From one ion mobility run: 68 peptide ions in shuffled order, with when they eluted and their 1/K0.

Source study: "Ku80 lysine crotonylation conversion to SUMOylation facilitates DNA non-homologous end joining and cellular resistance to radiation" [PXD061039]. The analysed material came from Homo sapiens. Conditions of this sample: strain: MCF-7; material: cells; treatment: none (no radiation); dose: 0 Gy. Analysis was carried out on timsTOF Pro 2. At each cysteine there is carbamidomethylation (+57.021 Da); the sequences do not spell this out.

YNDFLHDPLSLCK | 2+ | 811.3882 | 49.9 min | 1.075
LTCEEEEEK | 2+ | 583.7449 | 0.0 min | 0.900
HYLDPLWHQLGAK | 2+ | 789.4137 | 43.1 min | 1.057
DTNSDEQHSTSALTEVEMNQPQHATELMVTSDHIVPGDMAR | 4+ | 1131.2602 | 56.7 min | 1.254
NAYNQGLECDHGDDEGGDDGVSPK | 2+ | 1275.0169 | 13.8 min | 1.227
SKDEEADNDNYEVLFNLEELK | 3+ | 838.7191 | 67.3 min | 0.951
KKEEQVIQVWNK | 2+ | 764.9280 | 12.5 min | 1.033
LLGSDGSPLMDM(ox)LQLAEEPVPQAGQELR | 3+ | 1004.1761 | 87.1 min | 1.049
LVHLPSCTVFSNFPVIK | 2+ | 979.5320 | 66.0 min | 1.195
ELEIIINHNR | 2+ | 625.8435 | 22.8 min | 0.963
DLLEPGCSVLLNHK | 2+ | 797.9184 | 43.5 min | 1.096
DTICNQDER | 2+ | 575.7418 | 2.7 min | 0.880
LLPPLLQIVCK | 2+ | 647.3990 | 75.1 min | 0.955
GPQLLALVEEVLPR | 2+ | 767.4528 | 86.5 min | 1.107
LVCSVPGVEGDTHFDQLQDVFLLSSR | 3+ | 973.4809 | 77.1 min | 1.043
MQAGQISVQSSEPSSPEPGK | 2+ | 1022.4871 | 22.0 min | 1.200
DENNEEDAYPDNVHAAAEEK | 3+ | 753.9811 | 14.4 min | 0.951
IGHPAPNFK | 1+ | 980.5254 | 6.8 min | 1.123
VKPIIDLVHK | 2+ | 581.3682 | 21.1 min | 0.910
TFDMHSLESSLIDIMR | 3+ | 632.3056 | 82.1 min | 0.918
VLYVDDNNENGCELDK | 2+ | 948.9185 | 26.8 min | 1.141
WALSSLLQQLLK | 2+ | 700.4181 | 88.4 min | 1.048
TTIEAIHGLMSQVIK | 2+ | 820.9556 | 58.7 min | 1.123
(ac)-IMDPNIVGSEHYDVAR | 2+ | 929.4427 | 52.6 min | 1.148
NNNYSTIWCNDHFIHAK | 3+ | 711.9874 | 31.8 min | 0.948
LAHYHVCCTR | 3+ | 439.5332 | 2.0 min | 0.815
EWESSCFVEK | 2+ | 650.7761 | 24.8 min | 0.948
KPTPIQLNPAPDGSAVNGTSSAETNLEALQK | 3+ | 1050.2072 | 45.3 min | 1.083
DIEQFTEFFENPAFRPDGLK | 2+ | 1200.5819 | 80.7 min | 1.306
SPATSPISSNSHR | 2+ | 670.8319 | 3.9 min | 0.971
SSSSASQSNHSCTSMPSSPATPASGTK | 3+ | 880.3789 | 8.0 min | 0.970
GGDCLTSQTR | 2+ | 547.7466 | 4.8 min | 0.849
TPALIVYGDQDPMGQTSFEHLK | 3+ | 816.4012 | 55.3 min | 0.986
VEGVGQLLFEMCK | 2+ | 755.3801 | 65.6 min | 1.033
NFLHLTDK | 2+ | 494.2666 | 19.0 min | 0.847
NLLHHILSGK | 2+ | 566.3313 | 21.4 min | 0.917
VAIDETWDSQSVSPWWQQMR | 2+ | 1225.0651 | 72.1 min | 1.273
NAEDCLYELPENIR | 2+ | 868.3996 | 50.2 min | 1.084
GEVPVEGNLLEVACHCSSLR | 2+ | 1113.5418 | 51.6 min | 1.321
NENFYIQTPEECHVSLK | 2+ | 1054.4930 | 37.9 min | 1.183
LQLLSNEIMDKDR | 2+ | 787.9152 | 37.4 min | 1.106
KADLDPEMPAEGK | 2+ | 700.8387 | 13.4 min | 0.970
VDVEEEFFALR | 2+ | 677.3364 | 65.1 min | 0.960
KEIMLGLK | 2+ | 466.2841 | 17.1 min | 0.824
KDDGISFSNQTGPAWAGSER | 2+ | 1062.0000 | 32.4 min | 1.213
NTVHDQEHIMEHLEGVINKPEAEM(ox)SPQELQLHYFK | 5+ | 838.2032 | 52.0 min | 1.060
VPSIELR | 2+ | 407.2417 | 23.0 min | 0.788
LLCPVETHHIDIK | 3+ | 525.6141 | 23.0 min | 0.842
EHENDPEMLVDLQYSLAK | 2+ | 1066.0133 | 58.1 min | 1.221
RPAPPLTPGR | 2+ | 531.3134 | 6.9 min | 0.854
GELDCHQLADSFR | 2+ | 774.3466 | 27.4 min | 1.036
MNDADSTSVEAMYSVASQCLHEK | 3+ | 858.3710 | 54.1 min | 1.101
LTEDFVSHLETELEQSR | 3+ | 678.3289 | 65.0 min | 0.870
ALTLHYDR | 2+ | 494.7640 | 10.9 min | 0.870
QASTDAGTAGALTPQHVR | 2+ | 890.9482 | 10.7 min | 1.188
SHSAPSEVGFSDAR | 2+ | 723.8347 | 9.0 min | 1.008
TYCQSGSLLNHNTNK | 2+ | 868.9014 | 7.8 min | 1.087
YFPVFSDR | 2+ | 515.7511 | 38.3 min | 0.838
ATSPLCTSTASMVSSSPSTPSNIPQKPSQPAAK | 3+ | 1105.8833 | 33.7 min | 1.110
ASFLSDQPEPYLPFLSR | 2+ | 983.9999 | 78.4 min | 1.163
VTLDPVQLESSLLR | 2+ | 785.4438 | 74.8 min | 1.024
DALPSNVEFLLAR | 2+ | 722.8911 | 69.3 min | 1.007
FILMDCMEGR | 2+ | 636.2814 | 47.8 min | 0.949
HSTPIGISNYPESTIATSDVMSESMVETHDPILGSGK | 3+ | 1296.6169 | 64.8 min | 1.153
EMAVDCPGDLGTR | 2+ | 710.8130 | 23.4 min | 0.996
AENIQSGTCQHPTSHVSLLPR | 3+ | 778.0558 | 18.4 min | 0.951
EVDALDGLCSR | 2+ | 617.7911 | 29.5 min | 0.927
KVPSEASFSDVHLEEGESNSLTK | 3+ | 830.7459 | 31.3 min | 0.981